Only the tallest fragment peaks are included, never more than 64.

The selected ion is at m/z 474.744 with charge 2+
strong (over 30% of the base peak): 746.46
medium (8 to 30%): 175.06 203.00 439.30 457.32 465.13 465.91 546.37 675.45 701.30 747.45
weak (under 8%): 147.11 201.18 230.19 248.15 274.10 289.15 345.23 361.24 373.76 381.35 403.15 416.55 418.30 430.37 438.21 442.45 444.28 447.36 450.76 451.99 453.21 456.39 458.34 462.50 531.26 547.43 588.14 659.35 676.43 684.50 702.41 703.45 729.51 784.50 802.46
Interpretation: AMAEQGITK
Confidence in the match: 99%
Lower-ranked matches: nothing close
Modifications: none | Share of listed intensity explained: 78% | Species: Clostridioides difficile | Measured neutral mass: 947.473 Da | Order taken from the database: G6-I7
Peak labels: 175.06 is a2, 203.00 is b2, 248.15 is y2, 274.10 is b3, 373.76 is y7²⁺, 403.15 is b4, 418.30 is y4, 439.30 is y8²⁺, 465.91 is p-H2O²⁺, 531.26 is b5, 546.37 is y5, 547.43 is y5 iso1, 675.45 is y6, 676.43 is y6 iso1, 701.30 is b7, 702.41 is b7 iso1, 746.46 is y7, 747.45 is y7 iso1, 802.46 is b8

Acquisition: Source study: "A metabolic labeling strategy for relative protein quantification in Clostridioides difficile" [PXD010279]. Sample from Clostridioides difficile 630. Conditions of this sample: strain: 630Δerm; material: cells; extract: cytosolic protein fraction; medium: brain heart infusion (BHI) complex medium; time: late exponential phase; internal standard: 15N-labelled cells grown on 15N-CDCM. Digestion: trypsin. Acquisition details: instrument LTQ Orbitrap Velos, fragmentation CID. Low-resolution MS/MS; allow 0.5 m/z on fragment masses.